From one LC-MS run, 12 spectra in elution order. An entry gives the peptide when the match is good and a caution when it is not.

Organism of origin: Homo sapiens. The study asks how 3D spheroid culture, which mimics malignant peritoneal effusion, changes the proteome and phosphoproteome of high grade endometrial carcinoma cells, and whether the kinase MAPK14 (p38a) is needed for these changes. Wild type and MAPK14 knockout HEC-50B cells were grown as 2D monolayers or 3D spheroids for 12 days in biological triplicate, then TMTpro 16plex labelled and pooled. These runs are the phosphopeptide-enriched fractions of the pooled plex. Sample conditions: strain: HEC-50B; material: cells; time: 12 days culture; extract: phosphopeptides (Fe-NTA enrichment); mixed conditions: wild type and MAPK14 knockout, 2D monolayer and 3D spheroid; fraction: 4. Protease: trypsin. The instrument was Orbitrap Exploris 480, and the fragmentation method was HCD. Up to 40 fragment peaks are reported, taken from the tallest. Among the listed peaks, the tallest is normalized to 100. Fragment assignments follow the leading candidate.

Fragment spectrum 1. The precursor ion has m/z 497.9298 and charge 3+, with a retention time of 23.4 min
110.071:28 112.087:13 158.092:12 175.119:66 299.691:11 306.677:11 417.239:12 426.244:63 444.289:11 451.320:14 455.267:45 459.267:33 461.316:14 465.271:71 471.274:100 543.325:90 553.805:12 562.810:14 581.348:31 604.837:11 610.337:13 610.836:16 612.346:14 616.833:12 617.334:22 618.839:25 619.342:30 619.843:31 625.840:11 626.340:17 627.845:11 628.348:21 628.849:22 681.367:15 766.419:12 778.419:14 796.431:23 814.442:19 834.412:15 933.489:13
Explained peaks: Imm-H = 110.071, Imm-R-NH3 = 112.087, y1-NH3+ = 158.092, y1+ = 175.119, b2++ = 299.691, y6-H3PO4++ = 306.677, b5-H3PO4++ = 426.244, b1+ = 461.316, p-H3PO4+++ = 465.271, y5+ = 543.325, b8-H3PO4++ = 553.805, b2-NH3+ = 581.348, b9-H3PO4++ = 610.337, b9-H3PO4++ isotope = 610.836, y6-H3PO4+ = 612.346, y8-H3PO4+ = 796.431, y9-H3PO4+ = 933.489
Match: (+304.21)-RHPSS(+79.97)PSALR
Confidence: near certain
Share of listed intensity explained: 49%; Bond coverage: 4 of 9; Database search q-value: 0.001; Neutral mass: 1490.768 Da; Peptide ends: one end was not made by the enzyme

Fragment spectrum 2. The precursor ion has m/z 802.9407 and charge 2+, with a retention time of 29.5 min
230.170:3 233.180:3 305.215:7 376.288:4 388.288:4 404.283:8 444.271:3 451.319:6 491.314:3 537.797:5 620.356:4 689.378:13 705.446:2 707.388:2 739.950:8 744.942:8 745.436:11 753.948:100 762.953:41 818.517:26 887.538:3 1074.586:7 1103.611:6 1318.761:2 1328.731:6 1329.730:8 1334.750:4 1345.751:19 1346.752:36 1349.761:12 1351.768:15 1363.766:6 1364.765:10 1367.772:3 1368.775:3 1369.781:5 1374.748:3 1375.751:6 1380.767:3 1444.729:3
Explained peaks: whole tag = 305.215, a1+ = 376.288, b1+ = 404.283, y5-H3PO4++ = 444.271, y1+ = 451.319, b2+ = 491.314, b3+ = 620.356, b4-H3PO4+ = 689.378, p-H3PO4++ = 753.948, y4+ = 818.517, y5-H3PO4+ = 887.538, y7-H3PO4+ = 1103.611
Match: (+304.21)-VSES(+79.97)PNRK(+304.21)
Confidence: near certain
Share of listed intensity explained: 43%; Bond coverage: 5 of 7; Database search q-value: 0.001; Neutral mass: 1603.867 Da; Peptide ends: one end was not made by the enzyme

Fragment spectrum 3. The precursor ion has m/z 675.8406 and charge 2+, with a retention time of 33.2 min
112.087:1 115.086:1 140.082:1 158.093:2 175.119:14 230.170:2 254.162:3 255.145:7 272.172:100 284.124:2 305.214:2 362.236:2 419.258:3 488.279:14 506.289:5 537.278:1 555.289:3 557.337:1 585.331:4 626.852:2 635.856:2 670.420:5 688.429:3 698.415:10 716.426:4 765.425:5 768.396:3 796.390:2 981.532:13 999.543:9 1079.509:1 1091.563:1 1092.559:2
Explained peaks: Imm-R-NH3 = 112.087, y1-NH3+ = 158.093, y1+ = 175.119, y2-H2O+ = 254.162, y2-NH3+ = 255.145, y2+ = 272.172, int(PAD) = 284.124, whole tag = 305.214, b1+ = 362.236, b2+ = 419.258, b3-H3PO4+ = 488.279, y5-H2O+ = 537.278, y5+ = 555.289, b4-H3PO4+ = 585.331, p-H3PO4++ = 626.852, b5-H3PO4+ = 698.415, y7+ = 765.425, a5+ = 768.396, b5+ = 796.390, b8-H3PO4+ = 981.532, b8+ = 1079.509
Match: (+304.21)-GGS(+79.97)PIPADPR
Confidence: near certain
Share of listed intensity explained: 84%; Bond coverage: 6 of 9; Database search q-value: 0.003; Neutral mass: 1349.667 Da; Peptide ends: one end was not made by the enzyme

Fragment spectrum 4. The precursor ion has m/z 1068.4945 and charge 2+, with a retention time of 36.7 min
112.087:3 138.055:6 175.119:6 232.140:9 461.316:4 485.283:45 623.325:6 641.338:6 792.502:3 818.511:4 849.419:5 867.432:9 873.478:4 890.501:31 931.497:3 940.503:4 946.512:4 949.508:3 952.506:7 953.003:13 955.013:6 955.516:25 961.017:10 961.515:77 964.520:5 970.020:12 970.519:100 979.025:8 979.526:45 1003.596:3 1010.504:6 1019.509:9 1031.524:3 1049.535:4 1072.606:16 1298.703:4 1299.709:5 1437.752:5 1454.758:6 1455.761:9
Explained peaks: Imm-R-NH3 = 112.087, y1+ = 175.119, y2+ = 232.140, b1+ = 461.316, y5+ = 485.283, y7-H3PO4+ = 641.338, y9-H3PO4+ = 867.432, b5-NH3+ = 873.478, b5+ = 890.501, b7-H3PO4+ = 1072.606, b9-H3PO4+ = 1298.703, b9-H3PO4+ isotope = 1299.709
Match: (+304.21)-RVTNDIS(+79.97)PESS(+79.97)PGVGR isolated at M+1
Confidence: very likely
Share of listed intensity explained: 27%; Bond coverage: 5 of 15; Neutral mass: 2134.974 Da (M+1 peak)

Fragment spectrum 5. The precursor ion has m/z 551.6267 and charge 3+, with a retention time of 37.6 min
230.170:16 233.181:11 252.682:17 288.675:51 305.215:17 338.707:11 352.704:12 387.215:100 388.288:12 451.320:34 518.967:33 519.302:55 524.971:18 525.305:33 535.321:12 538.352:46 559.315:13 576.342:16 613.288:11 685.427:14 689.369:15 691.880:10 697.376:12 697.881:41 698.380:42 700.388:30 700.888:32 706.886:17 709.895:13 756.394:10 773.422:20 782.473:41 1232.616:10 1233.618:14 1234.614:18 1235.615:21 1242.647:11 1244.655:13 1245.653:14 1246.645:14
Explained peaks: -
Match: no reliable match
Neutral mass: 1651.858 Da

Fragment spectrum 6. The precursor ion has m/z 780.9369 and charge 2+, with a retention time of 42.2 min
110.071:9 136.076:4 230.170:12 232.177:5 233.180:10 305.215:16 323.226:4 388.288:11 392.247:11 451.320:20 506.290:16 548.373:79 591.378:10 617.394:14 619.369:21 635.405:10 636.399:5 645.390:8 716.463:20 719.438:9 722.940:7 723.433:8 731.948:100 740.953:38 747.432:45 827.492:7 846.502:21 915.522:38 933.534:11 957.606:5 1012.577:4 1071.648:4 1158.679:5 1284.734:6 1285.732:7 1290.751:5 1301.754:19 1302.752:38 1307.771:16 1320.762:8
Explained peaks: whole tag = 305.215, b1+ = 392.247, y1+ = 451.320, b2+ = 506.290, y2+ = 548.373, a3+ = 591.378, y3-H3PO4+ = 617.394, b3+ = 619.369, y4-H3PO4+ = 716.463, a4+ = 719.438, p-H3PO4++ = 731.948, b4+ = 747.432, b5+ = 846.502, b6-H3PO4+ = 915.522, y6-H3PO4+ = 957.606, b7-H3PO4+ = 1012.577, y7-H3PO4+ = 1071.648
Match: (+304.21)-SNLQVS(+79.97)PK(+304.21)
Confidence: near certain
Share of listed intensity explained: 63%; Bond coverage: 7 of 7; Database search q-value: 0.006; Neutral mass: 1559.859 Da; Peptide ends: one end was not made by the enzyme

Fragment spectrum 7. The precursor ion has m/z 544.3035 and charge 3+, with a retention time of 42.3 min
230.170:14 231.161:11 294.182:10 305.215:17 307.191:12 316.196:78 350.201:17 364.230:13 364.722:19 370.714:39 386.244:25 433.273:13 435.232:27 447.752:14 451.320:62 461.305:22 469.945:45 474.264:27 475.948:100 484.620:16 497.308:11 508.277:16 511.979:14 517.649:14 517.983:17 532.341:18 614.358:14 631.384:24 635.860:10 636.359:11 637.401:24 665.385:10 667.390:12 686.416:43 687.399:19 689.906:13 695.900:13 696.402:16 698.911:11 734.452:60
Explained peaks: b1++ = 231.161, whole tag = 305.215, b3-H3PO4++ = 316.196, b4-H3PO4++ = 364.722, y1+ = 451.320, b3-H3PO4+ = 631.384, y2+ = 637.401, y3+ = 734.452
Match: (+304.21)-RTS(+79.97)PAPWK(+304.21)
Confidence: very likely
Could also be: (+304.21)-RT(+79.97)SPAPWK(+304.21) - long shot
Positional isomers that this scan does not fully resolve.
Share of listed intensity explained: 31%; Bond coverage: 4 of 7; Neutral mass: 1629.889 Da; Peptide ends: one end was not made by the enzyme

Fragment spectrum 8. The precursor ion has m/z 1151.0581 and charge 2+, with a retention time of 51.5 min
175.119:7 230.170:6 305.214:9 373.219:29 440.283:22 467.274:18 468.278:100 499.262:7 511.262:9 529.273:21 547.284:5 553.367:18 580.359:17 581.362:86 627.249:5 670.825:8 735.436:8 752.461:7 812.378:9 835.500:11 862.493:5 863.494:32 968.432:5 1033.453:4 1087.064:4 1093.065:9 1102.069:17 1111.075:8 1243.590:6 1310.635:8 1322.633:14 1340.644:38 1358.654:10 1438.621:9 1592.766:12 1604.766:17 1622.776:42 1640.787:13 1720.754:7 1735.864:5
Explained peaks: y1+ = 175.119, whole tag = 305.214, y3+ = 373.219, a1+ = 440.283, b1+ = 468.278, y5-H3PO4+ = 529.273, a2+ = 553.367, b2+ = 581.362, y5+ = 627.249, y13-H3PO4++ = 670.825, b4+ = 735.436, a5+ = 835.500, b5+ = 863.494, y10-H3PO4+ = 1033.453, p-H3PO4++ = 1102.069, y12-H3PO4+ = 1243.590, y13-H3PO4+ = 1340.644, y13+ = 1438.621, y16-H3PO4+ = 1622.776, y16+ = 1720.754, y17-H3PO4+ = 1735.864
Match: (+304.21)-YIPGQPPLSQSSDSS(+79.97)PTR
Confidence: likely
Could also be: (+304.21)-YIPGQPPLSQSSDS(+79.97)SPTR - long shot
Positional isomers that this scan does not fully resolve.
Neutral mass: 2300.102 Da

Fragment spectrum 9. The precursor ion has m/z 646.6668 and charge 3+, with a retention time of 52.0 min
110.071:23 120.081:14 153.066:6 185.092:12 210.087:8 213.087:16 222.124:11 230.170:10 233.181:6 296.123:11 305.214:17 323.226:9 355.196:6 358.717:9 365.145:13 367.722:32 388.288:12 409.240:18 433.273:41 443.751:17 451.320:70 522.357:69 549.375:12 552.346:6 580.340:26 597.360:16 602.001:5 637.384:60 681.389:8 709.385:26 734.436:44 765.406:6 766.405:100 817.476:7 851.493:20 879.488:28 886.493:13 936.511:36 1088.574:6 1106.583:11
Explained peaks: Imm-F = 120.081, int(PD-CO) = 185.092, int(PD) = 213.087, whole tag = 305.214, y4-H2O++ = 358.717, y4++ = 367.722, y5-H3PO4++ = 409.240, b1+ = 433.273, y1+ = 451.320, y2+ = 522.357, a2+ = 552.346, b2+ = 580.340, y3+ = 637.384, a3+ = 681.389, b3+ = 709.385, y4+ = 734.436, b4+ = 766.405, y5-H3PO4+ = 817.476, a5+ = 851.493, b5+ = 879.488, b6+ = 936.511, b8-H3PO4+ = 1106.583
Match: (+304.21)-QFEGLGST(+79.97)PDAK(+304.21)
Confidence: very likely
Share of listed intensity explained: 78%; Bond coverage: 10 of 11; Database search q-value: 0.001; Neutral mass: 1936.979 Da; Peptide ends: one end was not made by the enzyme

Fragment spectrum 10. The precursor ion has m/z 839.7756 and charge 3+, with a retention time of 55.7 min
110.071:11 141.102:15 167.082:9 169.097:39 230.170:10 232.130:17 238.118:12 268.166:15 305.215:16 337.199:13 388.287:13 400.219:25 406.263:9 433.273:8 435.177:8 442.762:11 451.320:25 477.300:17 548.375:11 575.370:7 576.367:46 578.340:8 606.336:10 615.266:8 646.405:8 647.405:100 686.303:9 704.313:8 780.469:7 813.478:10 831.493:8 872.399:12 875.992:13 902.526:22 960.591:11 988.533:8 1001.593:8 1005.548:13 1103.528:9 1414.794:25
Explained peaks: int(AP-CO) = 141.102, int(AP) = 169.097, y2+ = 232.130, int(VAP) = 268.166, whole tag = 305.215, y4+ = 400.219, b1+ = 406.263, int(PRT(+79.97)) = 435.177, b2+ = 477.300, a3+ = 548.375, b3+ = 576.367, b4+ = 647.405, int(PRT(+79.97)PTA) = 704.313, b6-H2O+ = 813.478, b6+ = 831.493, b15-H3PO4++ = 875.992, b7+ = 902.526, b8+ = 1001.593, y10-H3PO4+ = 1005.548, y10+ = 1103.528, b12+ = 1414.794
Match: (+304.21)-TAVAPSAVNLADPRT(+79.97)PTAPAVN
Confidence: very likely
Share of listed intensity explained: 69%; Bond coverage: 10 of 21; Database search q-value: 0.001; Neutral mass: 2516.305 Da; Peptide ends: one end was not made by the enzyme

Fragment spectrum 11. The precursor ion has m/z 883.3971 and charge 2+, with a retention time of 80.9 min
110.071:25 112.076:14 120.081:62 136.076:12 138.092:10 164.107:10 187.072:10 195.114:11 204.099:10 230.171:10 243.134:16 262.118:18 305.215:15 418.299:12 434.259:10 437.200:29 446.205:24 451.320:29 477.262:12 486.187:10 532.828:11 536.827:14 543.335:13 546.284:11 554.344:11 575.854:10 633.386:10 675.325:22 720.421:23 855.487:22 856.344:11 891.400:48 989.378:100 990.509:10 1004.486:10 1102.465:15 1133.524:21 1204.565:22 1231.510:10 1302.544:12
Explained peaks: Imm-F = 120.081, y2-NH3+ = 187.072, y2+ = 204.099, int(LE) = 243.134, int(FN) = 262.118, whole tag = 305.215, b2+ = 477.262, b3-H3PO4+ = 546.284, b4-H3PO4+ = 675.325, b5-H2O+ = 856.344, b6-H3PO4+ = 891.400, b6+ = 989.378, b7-H3PO4+ = 1004.486, b7+ = 1102.465, b8-H3PO4+ = 1133.524, b9-H3PO4+ = 1204.565, b8+ = 1231.510, b9+ = 1302.544
Match: (+304.21)-GDS(+79.97)ETDLEALFNA
Confidence: near certain
Share of listed intensity explained: 56%; Bond coverage: 6 of 12; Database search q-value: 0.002; Neutral mass: 1764.780 Da; Peptide ends: one end was not made by the enzyme

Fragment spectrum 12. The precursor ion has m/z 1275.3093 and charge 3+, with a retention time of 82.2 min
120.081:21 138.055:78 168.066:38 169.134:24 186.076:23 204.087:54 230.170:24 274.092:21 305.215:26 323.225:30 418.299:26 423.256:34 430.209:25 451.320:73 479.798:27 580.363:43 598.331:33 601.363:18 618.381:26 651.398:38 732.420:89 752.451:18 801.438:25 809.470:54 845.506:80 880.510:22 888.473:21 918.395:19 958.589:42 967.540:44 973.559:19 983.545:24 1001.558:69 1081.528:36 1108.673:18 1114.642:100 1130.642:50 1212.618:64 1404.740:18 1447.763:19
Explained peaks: Imm-F = 120.081, whole tag = 305.215, b1+ = 418.299, int(PGFQ) = 430.209, y1+ = 451.320, y2+ = 580.363, b4-H3PO4+ = 601.363, y3+ = 651.398, y4+ = 752.451, b6-H3PO4+ = 801.438, y5+ = 809.470, y6+ = 880.510, b7-H3PO4+ = 888.473, y7+ = 967.540, b8-H3PO4+ = 1001.558, b8-H2O+ = 1081.528, b9-H3PO4+ = 1114.642, b9+ = 1212.618
Match: (+304.21)-LGGS(+79.97)AESLIPGFQSTQGDAFATTSFSAGTAEK(+304.21) isolated at M+2
Confidence: very likely
Share of listed intensity explained: 48%; Bond coverage: 9 of 31; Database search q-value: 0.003; Neutral mass: 3822.906 Da (M+2 peak)